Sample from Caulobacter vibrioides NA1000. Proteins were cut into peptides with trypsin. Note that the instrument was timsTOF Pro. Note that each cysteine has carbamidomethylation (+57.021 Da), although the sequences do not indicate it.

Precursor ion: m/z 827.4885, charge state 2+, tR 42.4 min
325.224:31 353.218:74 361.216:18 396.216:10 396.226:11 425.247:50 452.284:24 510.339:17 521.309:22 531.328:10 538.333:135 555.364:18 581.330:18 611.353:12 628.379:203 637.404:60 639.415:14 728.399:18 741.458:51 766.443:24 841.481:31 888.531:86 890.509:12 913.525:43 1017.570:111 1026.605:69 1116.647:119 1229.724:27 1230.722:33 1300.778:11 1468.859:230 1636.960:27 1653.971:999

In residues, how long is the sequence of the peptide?
A total of 16 residues.

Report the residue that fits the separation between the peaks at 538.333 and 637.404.
Measured gap 99.071 versus residue mass 99.068: a match to valine (V).

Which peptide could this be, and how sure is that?
GKPAAIVEFLPGLSVR 99%

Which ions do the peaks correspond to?
353.218  internal PAAI
361.216  y3
425.247  b5
452.284  internal PAAIV
510.339  a6
521.309  b6-NH3
531.328  y5
538.333  b6
581.330  internal PAAIVE
611.353  y6-NH3
628.379  y6
637.404  b7
741.458  y7
766.443  b8
888.531  y8
913.525  b9
1017.570  y9
1026.605  b10
1116.647  y10
1229.724  y11
1230.722  y11 isotope
1300.778  y12
1468.859  y14
1653.971  p